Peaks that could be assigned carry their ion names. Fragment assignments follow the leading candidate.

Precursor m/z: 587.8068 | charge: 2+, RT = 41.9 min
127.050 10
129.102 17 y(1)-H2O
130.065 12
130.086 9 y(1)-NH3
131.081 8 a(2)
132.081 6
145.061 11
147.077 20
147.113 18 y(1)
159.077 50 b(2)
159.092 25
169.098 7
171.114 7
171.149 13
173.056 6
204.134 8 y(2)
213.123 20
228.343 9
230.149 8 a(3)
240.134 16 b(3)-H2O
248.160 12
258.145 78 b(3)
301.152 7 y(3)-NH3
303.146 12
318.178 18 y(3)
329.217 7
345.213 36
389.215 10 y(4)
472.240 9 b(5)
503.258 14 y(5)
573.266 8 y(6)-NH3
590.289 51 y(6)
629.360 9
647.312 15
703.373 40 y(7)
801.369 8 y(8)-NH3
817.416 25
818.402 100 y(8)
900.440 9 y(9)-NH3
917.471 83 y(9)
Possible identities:
* TGVVDISNANGK - very strong
PTMs: none
Calculated monoisotopic mass: 1173.5990 Da
Error: +0.1 ppm
Share of listed intensity explained: 68%
Cleavages seen: 10 of 11
Neutral mass: 1173.599 Da
Residues whose order the peaks leave open: T1-G2

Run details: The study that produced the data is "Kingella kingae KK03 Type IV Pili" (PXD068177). The sample material stems from Kingella kingae PYKK081. Sample details: strain: KK03; genotype: wild type; material: purified type IV pili; medium: chocolate agar. The digesting enzyme was trypsin. Data were collected on Orbitrap Exploris 480.